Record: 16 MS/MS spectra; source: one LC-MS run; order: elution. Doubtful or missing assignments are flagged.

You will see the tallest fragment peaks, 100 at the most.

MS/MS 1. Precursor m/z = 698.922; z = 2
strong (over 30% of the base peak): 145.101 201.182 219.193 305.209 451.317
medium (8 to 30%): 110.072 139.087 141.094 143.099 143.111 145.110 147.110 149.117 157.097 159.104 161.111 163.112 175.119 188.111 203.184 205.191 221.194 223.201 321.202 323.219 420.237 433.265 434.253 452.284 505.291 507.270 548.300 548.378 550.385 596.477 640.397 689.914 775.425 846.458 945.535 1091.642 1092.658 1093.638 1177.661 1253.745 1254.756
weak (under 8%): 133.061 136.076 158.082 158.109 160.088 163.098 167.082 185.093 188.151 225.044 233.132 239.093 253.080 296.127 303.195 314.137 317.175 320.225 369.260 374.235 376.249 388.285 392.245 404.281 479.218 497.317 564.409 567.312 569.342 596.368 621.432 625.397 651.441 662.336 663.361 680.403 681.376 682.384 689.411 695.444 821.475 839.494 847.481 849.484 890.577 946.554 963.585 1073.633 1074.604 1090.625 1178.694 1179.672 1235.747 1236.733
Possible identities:
- (+304.21)-QDNLAVK(+304.21) selected as M+1 - 0.75
Peaks accounted for: 433.265 = b_1; 451.317 = y_1; 548.300 = b_2; 550.385 = y_2; 621.432 = y_3; 662.336 = b_3; 689.411 = parent-H2O++; 689.914 = parent-NH3++; 775.425 = b_4; 846.458 = b_5; 945.535 = b_6; 946.554 = y_6-NH3; 963.585 = y_6

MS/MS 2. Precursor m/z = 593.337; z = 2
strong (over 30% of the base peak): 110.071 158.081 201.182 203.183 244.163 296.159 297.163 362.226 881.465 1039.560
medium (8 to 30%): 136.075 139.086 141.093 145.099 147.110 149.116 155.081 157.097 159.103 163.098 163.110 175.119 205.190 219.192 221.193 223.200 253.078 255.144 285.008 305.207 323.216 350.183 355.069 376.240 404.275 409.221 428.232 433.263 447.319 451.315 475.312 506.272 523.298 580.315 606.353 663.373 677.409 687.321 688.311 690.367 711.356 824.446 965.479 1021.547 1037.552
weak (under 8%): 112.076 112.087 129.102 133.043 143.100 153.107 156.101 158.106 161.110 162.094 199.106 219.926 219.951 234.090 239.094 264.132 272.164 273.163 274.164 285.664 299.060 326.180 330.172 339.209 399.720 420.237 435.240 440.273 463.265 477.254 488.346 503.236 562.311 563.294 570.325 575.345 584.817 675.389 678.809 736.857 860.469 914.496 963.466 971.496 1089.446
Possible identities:
- (+304.21)-GIMGPPGPR - 0.90
Peaks accounted for: 112.087 = immonium R-NH3; 175.119 = y_1; 255.144 = y_2-NH3; 272.164 = y_2; 362.226 = b_1; 409.221 = y_4-NH3; 447.319 = a_2; 475.312 = b_2; 506.272 = y_5-NH3; 523.298 = y_5; 563.294 = y_6-NH3; 580.315 = y_6; 584.817 = parent-NH3++; 606.353 = b_3; 663.373 = b_4; 711.356 = y_7; 824.446 = y_8; 914.496 = b_7

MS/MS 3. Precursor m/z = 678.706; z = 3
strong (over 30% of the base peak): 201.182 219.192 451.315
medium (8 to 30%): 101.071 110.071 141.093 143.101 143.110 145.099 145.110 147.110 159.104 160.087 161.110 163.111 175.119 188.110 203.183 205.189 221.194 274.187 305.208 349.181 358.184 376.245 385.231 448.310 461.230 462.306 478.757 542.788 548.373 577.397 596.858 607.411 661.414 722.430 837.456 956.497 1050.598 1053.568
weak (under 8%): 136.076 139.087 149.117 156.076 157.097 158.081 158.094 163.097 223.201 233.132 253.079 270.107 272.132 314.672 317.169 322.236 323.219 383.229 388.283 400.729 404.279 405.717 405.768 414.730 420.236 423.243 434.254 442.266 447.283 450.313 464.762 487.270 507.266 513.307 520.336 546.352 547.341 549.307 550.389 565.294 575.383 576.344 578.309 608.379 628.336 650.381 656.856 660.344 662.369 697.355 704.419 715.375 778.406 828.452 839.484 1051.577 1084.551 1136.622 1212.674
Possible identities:
- (+304.21)-HADSLQQLDN(+0.98)GVK(+304.21) - 0.90
Peaks accounted for: 101.071 = immonium Q; 110.071 = immonium H; 314.672 = b_3++; 349.181 = b_4-H2O++; 358.184 = b_4++; 405.717 = b_5-H2O++; 414.730 = b_5++; 442.266 = b_1; 451.315 = y_1; 478.757 = b_6++; 513.307 = b_2; 542.788 = b_7++; 550.389 = y_2; 607.411 = y_3; 628.336 = b_3; 656.856 = b_9++; 697.355 = b_4-H2O; 704.419 = y_4-H2O; 715.375 = b_4; 722.430 = y_4; 828.452 = b_5; 837.456 = y_5; 956.497 = b_6; 1084.551 = b_7

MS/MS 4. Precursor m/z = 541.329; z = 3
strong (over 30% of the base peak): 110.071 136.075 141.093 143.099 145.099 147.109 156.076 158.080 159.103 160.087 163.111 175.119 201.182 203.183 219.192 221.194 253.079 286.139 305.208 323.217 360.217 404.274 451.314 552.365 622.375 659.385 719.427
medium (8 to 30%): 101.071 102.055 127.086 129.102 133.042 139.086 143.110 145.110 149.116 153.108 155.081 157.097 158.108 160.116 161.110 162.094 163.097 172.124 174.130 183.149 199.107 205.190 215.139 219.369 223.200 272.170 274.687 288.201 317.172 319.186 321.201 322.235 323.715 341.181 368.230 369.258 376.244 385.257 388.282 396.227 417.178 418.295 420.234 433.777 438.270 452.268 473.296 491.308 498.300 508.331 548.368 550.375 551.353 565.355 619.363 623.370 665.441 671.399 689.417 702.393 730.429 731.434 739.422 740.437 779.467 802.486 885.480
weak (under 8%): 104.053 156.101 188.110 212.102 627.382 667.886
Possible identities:
- (+304.21)-K(+304.21)EELEPIR - 0.65
Peaks accounted for: 102.055 = immonium E; 175.119 = y_1; 288.201 = y_2; 368.230 = y_3-NH3; 369.258 = b_1++; 385.257 = y_3; 433.777 = b_2++; 498.300 = b_3++; 619.363 = b_5++; 627.382 = y_5; 659.385 = b_6-NH3++; 667.886 = b_6++; 885.480 = y_7

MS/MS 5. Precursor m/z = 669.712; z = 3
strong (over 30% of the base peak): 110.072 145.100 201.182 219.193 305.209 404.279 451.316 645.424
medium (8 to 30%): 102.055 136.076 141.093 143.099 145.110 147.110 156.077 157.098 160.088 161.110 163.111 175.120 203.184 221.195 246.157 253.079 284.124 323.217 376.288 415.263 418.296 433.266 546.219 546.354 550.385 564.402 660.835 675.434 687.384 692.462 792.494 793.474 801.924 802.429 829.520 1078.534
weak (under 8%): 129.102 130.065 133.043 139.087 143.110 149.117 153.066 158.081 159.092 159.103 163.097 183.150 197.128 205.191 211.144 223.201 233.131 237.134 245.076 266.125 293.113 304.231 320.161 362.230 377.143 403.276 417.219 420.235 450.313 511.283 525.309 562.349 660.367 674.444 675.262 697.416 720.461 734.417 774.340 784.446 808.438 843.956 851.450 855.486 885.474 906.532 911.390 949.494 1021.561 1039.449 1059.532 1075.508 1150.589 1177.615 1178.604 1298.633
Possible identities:
- (+304.21)-VPADFDEVHQLK(+304.21) selected as M+1 - 0.99
Peaks accounted for: 102.055 = immonium E; 110.072 = immonium H; 284.124 = internal-PAD; 376.288 = a_1; 404.279 = b_1; 415.263 = y_4++; 451.316 = y_1; 546.219 = internal-PADFD; 564.402 = y_2; 660.367 = y_8++; 675.262 = internal-PADFDE; 675.434 = y_3-NH3; 692.462 = y_3; 801.924 = y_11++; 802.429 = y_11++ isotope; 829.520 = y_4; 949.494 = b_6; 1078.534 = b_7

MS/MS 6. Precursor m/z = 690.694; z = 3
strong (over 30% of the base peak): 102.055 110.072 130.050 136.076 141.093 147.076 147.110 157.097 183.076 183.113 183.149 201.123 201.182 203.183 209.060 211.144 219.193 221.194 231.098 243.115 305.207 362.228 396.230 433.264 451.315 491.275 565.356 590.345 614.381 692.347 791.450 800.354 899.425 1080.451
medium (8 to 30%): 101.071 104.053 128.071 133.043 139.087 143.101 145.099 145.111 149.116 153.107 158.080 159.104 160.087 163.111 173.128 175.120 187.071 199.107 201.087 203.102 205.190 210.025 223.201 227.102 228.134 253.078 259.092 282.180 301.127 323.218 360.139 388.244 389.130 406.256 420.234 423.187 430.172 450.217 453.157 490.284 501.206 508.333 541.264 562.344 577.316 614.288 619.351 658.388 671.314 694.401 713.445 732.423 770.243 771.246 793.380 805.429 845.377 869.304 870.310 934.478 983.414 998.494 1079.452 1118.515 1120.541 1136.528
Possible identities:
- HYEALGEVVTEEVYK(+304.21) - 0.98
Peaks accounted for: 102.055 = immonium E; 110.072 = immonium H; 136.076 = immonium Y; 301.127 = b_2; 430.172 = b_3; 450.217 = b_8++; 451.315 = y_1; 501.206 = b_4; 541.264 = b_10-H2O++; 577.316 = y_7-H2O++; 614.288 = b_5; 614.381 = y_2; 671.314 = b_6; 713.445 = y_3; 800.354 = b_7; 899.425 = b_8; 998.494 = b_9

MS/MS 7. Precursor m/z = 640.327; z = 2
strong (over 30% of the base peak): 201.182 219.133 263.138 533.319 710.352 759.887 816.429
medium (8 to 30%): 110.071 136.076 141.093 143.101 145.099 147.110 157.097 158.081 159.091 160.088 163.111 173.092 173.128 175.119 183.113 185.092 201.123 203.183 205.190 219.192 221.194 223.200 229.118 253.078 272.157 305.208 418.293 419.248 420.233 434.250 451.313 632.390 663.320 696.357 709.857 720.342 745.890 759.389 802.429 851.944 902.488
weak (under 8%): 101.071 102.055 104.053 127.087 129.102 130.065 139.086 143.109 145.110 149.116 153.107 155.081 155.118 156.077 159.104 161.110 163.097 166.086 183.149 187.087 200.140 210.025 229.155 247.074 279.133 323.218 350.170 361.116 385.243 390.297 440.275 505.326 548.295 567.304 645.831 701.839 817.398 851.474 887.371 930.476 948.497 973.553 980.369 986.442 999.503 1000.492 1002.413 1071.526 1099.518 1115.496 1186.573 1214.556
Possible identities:
- (+304.21)-NEDGPISPF - 0.90
Peaks accounted for: 102.055 = immonium E; 166.086 = y_1; 263.138 = y_2; 350.170 = y_3; 419.248 = b_1; 548.295 = b_2; 663.320 = b_3; 720.342 = b_4; 817.398 = b_5; 902.488 = a_6; 930.476 = b_6; 999.503 = b_7-H2O; 1000.492 = b_7-NH3

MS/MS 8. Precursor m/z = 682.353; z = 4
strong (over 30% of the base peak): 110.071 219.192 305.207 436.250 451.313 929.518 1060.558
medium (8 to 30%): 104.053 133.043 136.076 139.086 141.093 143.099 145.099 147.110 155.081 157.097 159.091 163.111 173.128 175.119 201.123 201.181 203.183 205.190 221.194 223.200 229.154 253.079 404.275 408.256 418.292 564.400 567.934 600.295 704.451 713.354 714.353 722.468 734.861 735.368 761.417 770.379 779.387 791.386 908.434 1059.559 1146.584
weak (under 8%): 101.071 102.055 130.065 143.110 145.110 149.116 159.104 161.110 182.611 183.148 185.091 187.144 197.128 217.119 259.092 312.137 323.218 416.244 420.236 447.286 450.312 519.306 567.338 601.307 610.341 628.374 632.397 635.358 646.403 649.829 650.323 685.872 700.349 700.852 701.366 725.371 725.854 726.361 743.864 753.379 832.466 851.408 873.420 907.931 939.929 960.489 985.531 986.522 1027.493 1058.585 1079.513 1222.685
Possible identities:
- (+304.21)-LLDN(+0.98)EGDHVTSAMGC(+57.02)VGTIK(+304.21) - 0.90
Peaks accounted for: 102.055 = immonium E; 104.053 = immonium M; 110.071 = immonium H; 133.043 = immonium C(cam); 418.292 = b_1; 451.313 = y_1; 564.400 = y_2; 600.295 = b_8++; 646.403 = b_3; 649.829 = b_9++; 700.349 = b_10++; 700.852 = b_10++ isotope; 704.451 = y_4-H2O; 722.468 = y_4; 734.861 = b_11-H2O++; 735.368 = b_11-NH3++; 743.864 = b_11++; 770.379 = y_19+++; 779.387 = b_12++; 873.420 = b_14++

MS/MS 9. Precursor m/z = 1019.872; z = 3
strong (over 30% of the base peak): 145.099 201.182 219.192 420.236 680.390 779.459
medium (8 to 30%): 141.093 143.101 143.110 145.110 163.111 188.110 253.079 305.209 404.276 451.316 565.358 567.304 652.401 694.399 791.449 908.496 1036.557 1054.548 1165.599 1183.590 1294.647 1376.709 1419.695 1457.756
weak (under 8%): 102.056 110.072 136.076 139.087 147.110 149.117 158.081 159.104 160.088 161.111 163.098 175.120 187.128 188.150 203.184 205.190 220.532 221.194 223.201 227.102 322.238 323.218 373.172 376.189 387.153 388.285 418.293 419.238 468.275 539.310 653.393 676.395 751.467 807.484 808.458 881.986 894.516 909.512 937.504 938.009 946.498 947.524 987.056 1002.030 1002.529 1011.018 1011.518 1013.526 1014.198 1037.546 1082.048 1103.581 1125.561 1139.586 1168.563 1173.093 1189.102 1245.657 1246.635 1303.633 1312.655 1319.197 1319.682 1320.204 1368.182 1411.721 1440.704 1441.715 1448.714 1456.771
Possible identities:
- (+304.21)-DFLVEQEEFK(+304.21)EC(+57.02)SIENK(+304.21) selected as M+1 - 0.99
Peaks accounted for: 102.056 = immonium E; 305.209 = cleaved tag; 387.153 = internal-EQE; 420.236 = b_1; 451.316 = y_1; 539.310 = a_2; 565.358 = y_2; 567.304 = b_2; 652.401 = a_3; 676.395 = y_3-H2O; 680.390 = b_3; 694.399 = y_3; 751.467 = a_4; 779.459 = b_4; 807.484 = y_4; 808.458 = y_8++; 881.986 = y_9++; 894.516 = y_5; 908.496 = b_5; 937.504 = b_10++; 938.009 = y_10-NH3++; 946.498 = y_10++; 1002.030 = b_11++; 1002.529 = y_11-NH3++; 1011.018 = y_11++; 1011.518 = y_11++ isotope; 1013.526 = parent-H2O+++; 1036.557 = b_6; 1054.548 = y_6; 1082.048 = b_12++; 1125.561 = b_13++; 1139.586 = y_13++; 1165.599 = b_7; 1173.093 = b_14-H2O++; 1183.590 = y_7; 1189.102 = y_14++; 1245.657 = y_15++; 1246.635 = b_15++; 1294.647 = b_8; 1303.633 = b_16++; 1319.197 = y_16++; 1441.715 = b_9

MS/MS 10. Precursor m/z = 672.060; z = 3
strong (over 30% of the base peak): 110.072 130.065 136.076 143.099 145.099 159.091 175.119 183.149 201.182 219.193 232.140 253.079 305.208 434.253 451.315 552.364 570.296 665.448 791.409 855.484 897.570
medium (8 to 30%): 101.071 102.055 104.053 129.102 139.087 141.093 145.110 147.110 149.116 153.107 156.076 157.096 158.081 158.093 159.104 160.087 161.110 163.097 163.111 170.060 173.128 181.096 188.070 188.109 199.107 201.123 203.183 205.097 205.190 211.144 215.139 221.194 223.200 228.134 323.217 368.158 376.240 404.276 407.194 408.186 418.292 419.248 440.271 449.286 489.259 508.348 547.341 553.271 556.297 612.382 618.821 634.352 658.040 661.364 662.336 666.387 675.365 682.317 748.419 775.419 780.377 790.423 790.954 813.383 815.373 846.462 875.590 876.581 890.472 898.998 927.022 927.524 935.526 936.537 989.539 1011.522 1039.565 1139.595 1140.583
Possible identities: no confident match

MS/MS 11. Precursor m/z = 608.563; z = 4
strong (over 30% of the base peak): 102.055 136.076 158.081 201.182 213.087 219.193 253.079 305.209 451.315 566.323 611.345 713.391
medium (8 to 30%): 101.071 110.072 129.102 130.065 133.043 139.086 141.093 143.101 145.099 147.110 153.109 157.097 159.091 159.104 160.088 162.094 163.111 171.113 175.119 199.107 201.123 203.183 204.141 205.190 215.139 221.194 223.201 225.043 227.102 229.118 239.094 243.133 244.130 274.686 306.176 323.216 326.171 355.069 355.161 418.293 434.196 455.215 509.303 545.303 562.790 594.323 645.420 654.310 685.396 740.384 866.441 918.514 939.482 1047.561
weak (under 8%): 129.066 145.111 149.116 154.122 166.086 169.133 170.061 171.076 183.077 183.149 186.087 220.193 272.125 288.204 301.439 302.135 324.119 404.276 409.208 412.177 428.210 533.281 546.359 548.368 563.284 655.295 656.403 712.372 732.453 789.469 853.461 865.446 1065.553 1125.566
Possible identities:
- (+304.21)-FGGFPEQGLEPDLEC(+57.02)K(+304.21) - 0.99
Peaks accounted for: 101.071 = immonium Q; 102.055 = immonium E; 133.043 = immonium C(cam); 305.209 = cleaved tag; 306.176 = y_2++; 326.171 = internal-PDL; 355.161 = internal-PEQ; 412.177 = internal-PEQG; 428.210 = internal-EQGL; 451.315 = y_1; 509.303 = b_2; 533.281 = y_6++; 566.323 = b_3; 594.323 = y_2-NH3; 611.345 = y_2; 654.310 = internal-PEQGLE; 685.396 = a_4; 713.391 = b_4; 740.384 = y_3; 853.461 = y_4; 939.482 = b_6; 1047.561 = y_6-H2O; 1065.553 = y_6

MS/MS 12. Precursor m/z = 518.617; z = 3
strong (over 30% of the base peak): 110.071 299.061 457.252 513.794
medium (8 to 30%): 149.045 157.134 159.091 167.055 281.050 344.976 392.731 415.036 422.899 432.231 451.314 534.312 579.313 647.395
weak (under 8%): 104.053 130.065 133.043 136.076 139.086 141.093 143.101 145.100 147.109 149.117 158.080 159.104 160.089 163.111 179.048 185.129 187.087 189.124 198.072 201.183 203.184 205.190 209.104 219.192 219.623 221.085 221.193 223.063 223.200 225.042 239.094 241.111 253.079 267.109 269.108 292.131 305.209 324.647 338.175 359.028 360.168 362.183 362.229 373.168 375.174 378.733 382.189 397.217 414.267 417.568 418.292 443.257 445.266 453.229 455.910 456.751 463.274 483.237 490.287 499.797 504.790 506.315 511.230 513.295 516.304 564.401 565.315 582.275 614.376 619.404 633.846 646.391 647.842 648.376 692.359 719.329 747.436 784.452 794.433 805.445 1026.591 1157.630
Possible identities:
- (+304.21)-GTAIHELMHAIG - 0.99
Peaks accounted for: 104.053 = immonium M; 110.071 = immonium H; 157.134 = internal-AI-CO; 185.129 = internal-AI; 189.124 = y_2; 267.109 = internal-HE; 305.209 = cleaved tag; 362.229 = b_1; 382.189 = internal-LMH; 392.731 = b_5++; 397.217 = y_4; 445.266 = b_2-H2O; 457.252 = b_6++; 463.274 = b_2; 504.790 = b_7-H2O++; 506.315 = a_3; 511.230 = internal-HELM; 513.794 = b_7++; 516.304 = b_3-H2O; 534.312 = b_3; 579.313 = b_8++; 619.404 = a_4; 647.395 = b_4; 647.842 = b_9++; 784.452 = b_5; 1026.591 = b_7; 1157.630 = b_8

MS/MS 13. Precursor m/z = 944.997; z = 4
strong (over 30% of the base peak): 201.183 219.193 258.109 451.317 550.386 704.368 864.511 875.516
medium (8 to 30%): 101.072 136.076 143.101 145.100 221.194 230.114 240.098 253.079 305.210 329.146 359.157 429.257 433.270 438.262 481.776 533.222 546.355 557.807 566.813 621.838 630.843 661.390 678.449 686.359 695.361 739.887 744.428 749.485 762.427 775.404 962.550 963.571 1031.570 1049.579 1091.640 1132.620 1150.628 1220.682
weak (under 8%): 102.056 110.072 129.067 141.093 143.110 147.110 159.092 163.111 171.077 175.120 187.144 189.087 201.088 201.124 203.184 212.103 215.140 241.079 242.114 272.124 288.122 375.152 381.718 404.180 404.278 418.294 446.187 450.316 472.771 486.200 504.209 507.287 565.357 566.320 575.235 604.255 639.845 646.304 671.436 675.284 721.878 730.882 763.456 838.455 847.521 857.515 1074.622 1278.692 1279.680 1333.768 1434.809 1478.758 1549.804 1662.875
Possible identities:
- (+304.21)-QLDTISSTQEAALSTADFGTTIEQVDAQVK(+304.21) selected as M+1 - 0.99
Peaks accounted for: 101.072 = immonium Q; 102.056 = immonium E; 171.077 = internal-ST-H2O; 187.144 = internal-TI-CO; 189.087 = internal-ST; 201.088 = internal-EA; 201.124 = internal-IS; 212.103 = internal-TQ-H2O; 215.140 = internal-TI; 230.114 = internal-TQ; 240.098 = internal-QE-H2O; 258.109 = internal-QE; 272.124 = internal-EAA; 288.122 = internal-TAD; 329.146 = internal-QEA; 359.157 = internal-TQE; 375.152 = internal-STAD; 404.180 = internal-SSTQ; 433.270 = b_1; 446.187 = internal-STQE; 451.317 = y_1; 546.355 = b_2; 550.386 = y_2; 661.390 = b_3; 678.449 = y_3; 744.428 = b_4-H2O; 749.485 = y_4; 762.427 = b_4; 847.521 = a_5; 857.515 = b_5-H2O; 864.511 = y_5; 875.516 = b_5; 962.550 = b_6; 963.571 = y_6; 1031.570 = b_7-H2O; 1049.579 = b_7; 1074.622 = y_7-NH3; 1091.640 = y_7; 1132.620 = b_8-H2O; 1150.628 = b_8; 1220.682 = y_8; 1278.692 = b_9; 1333.768 = y_9; 1434.809 = y_10; 1478.758 = b_11; 1549.804 = b_12; 1662.875 = b_13

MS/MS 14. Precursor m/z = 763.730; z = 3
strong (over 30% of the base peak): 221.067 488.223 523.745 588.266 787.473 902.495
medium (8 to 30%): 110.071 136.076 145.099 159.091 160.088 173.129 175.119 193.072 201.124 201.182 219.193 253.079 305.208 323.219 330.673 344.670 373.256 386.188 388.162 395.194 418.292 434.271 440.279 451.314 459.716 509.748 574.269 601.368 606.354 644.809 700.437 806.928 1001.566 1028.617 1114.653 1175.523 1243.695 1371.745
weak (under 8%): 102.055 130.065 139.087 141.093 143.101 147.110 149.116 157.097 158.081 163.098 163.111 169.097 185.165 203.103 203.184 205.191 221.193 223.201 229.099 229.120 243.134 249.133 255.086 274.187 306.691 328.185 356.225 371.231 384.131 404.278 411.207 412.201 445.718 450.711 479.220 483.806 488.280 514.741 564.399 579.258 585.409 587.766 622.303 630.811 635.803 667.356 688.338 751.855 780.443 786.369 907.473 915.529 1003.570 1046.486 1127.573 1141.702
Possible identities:
- (+304.21)-VHAVVGVLSDDTDPMVTVM - 0.30
Peaks accounted for: 110.071 = immonium H; 306.691 = b_3++; 356.225 = b_4++; 404.278 = b_1; 434.271 = b_6++; 483.806 = b_7++; 806.928 = b_13++

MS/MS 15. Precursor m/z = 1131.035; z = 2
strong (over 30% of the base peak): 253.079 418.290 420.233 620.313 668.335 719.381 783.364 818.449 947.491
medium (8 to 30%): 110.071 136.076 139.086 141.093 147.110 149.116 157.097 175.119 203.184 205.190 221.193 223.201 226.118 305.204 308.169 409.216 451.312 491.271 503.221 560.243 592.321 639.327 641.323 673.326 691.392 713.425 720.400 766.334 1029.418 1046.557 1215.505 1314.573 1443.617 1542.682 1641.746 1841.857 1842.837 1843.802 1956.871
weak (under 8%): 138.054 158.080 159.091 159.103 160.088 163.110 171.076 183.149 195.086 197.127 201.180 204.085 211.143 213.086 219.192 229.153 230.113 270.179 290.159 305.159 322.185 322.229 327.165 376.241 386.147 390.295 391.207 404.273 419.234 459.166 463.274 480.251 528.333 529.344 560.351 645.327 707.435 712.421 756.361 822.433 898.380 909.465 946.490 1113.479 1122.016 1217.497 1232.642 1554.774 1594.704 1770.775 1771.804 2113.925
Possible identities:
- (+304.21)-DAEVVEVWMDDTSASFR - 0.99
Peaks accounted for: 159.091 = immonium W; 175.119 = y_1; 305.159 = y_2-NH3; 322.185 = y_2; 391.207 = y_3-H2O; 409.216 = y_3; 420.233 = b_1; 463.274 = a_2; 480.251 = y_4; 491.271 = b_2; 592.321 = a_3; 620.313 = b_3; 668.335 = y_6; 691.392 = a_4; 719.381 = b_4; 766.334 = y_7-NH3; 783.364 = y_7; 818.449 = b_5; 898.380 = y_8; 947.491 = b_6; 1029.418 = y_9; 1046.557 = b_7; 1122.016 = parent-H2O++; 1215.505 = y_10; 1232.642 = b_8; 1314.573 = y_11; 1443.617 = y_12; 1542.682 = y_13; 1641.746 = y_14; 1770.775 = y_15; 1841.857 = y_16

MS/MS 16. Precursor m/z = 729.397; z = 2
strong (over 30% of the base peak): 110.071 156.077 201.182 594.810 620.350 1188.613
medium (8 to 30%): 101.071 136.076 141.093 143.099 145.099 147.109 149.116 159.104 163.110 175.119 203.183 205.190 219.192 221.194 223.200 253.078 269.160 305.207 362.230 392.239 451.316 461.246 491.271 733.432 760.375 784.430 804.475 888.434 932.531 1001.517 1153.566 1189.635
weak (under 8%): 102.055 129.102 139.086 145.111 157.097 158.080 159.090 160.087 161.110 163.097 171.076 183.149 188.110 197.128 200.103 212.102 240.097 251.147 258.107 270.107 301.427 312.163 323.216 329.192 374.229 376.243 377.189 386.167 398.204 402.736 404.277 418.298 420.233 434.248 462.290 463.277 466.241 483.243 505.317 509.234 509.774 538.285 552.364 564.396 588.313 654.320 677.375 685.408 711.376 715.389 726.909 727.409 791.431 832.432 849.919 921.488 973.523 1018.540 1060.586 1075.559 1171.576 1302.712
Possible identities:
- (+304.21)-SLDLAQQELH - 0.99
Peaks accounted for: 101.071 = immonium Q; 102.055 = immonium E; 110.071 = immonium H; 156.077 = y_1; 269.160 = y_2; 386.167 = internal-QQE; 392.239 = b_1; 398.204 = y_3; 509.234 = y_4-NH3; 620.350 = b_3; 654.320 = y_5; 733.432 = b_4; 804.475 = b_5; 932.531 = b_6; 1060.586 = b_7; 1189.635 = b_8; 1302.712 = b_9

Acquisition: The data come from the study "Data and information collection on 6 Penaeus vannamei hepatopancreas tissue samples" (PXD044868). Sampled organism(s): Penaeus vannamei. Experimental condition: material: hepatopancreas; treatment: white spot syndrome virus infection; time: 12 h post infection. Digestion was done with trypsin. The instrument used was Q Exactive HF.